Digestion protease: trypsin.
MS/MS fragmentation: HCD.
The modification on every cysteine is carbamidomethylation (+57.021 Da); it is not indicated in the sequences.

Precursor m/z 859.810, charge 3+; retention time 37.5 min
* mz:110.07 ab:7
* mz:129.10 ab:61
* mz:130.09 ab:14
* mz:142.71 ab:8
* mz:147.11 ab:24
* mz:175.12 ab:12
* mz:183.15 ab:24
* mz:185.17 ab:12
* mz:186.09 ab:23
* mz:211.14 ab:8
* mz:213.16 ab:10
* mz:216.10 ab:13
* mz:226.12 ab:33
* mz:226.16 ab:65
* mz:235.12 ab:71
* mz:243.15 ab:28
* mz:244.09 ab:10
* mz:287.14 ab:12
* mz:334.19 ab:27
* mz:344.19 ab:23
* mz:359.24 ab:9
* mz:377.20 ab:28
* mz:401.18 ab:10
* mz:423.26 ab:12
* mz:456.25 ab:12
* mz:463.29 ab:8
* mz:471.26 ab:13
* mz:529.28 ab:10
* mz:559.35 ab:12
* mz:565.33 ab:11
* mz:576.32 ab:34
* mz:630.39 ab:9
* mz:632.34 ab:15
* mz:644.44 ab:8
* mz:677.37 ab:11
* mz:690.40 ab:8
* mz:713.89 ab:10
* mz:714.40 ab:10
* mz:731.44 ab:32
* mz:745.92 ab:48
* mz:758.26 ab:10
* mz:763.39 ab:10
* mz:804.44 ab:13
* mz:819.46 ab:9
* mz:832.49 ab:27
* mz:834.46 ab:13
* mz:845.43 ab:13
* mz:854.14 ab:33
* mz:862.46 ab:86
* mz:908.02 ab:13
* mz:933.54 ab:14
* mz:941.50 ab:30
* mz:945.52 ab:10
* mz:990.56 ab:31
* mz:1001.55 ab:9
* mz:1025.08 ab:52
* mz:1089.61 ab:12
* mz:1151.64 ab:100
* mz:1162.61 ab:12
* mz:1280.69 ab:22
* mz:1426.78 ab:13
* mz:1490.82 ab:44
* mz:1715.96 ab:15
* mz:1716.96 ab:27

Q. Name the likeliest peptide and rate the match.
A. ANTNKPHVPKPIEPLHNLSLTEK - 99%

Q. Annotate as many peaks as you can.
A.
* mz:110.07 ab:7 H immonium
* mz:129.10 ab:61 y1-H2O+
* mz:130.09 ab:14 y1-NH3+
* mz:142.71 ab:8 ?
* mz:147.11 ab:24 y1+
* mz:175.12 ab:12 ?
* mz:183.15 ab:24 internal PI-CO
* mz:185.17 ab:12 ?
* mz:186.09 ab:23 b2+
* mz:211.14 ab:8 internal PI
* mz:213.16 ab:10 ?
* mz:216.10 ab:13 internal NT
* mz:226.12 ab:33 ?
* mz:226.16 ab:65 internal KP
* mz:235.12 ab:71 internal PH
* mz:243.15 ab:28 internal NK
* mz:244.09 ab:10 ?
* mz:287.14 ab:12 b3+
* mz:334.19 ab:27 internal PHV
* mz:344.19 ab:23 internal TNK
* mz:359.24 ab:9 ?
* mz:377.20 ab:28 y3+
* mz:401.18 ab:10 b4+
* mz:423.26 ab:12 ?
* mz:456.25 ab:12 ?
* mz:463.29 ab:8 ?
* mz:471.26 ab:13 y8++
* mz:529.28 ab:10 b5+
* mz:559.35 ab:12 ?
* mz:565.33 ab:11 internal PKPIE
* mz:576.32 ab:34 y10++
* mz:630.39 ab:9 ?
* mz:632.34 ab:15 ?
* mz:644.44 ab:8 ?
* mz:677.37 ab:11 ?
* mz:690.40 ab:8 y6+
* mz:713.89 ab:10 b13++
* mz:714.40 ab:10 b13++ isotope
* mz:731.44 ab:32 ?
* mz:745.92 ab:48 y13++
* mz:758.26 ab:10 ?
* mz:763.39 ab:10 b7+
* mz:804.44 ab:13 y7+
* mz:819.46 ab:9 ?
* mz:832.49 ab:27 ?
* mz:834.46 ab:13 a8+
* mz:845.43 ab:13 b8-NH3+
* mz:854.14 ab:33 precursor-NH3+++
* mz:862.46 ab:86 b8+
* mz:908.02 ab:13 y16++
* mz:933.54 ab:14 ?
* mz:941.50 ab:30 y8+
* mz:945.52 ab:10 ?
* mz:990.56 ab:31 ?
* mz:1001.55 ab:9 ?
* mz:1025.08 ab:52 y18++
* mz:1089.61 ab:12 ?
* mz:1151.64 ab:100 y10+
* mz:1162.61 ab:12 ?
* mz:1280.69 ab:22 y11+
* mz:1426.78 ab:13 b13+
* mz:1490.82 ab:44 y13+
* mz:1715.96 ab:15 y15+
* mz:1716.96 ab:27 y15+ isotope

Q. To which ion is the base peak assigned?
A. m/z: 1151.64 | Ion: y10+ | Description: the last 10 residues (PLHNLSLTEK), charge 1+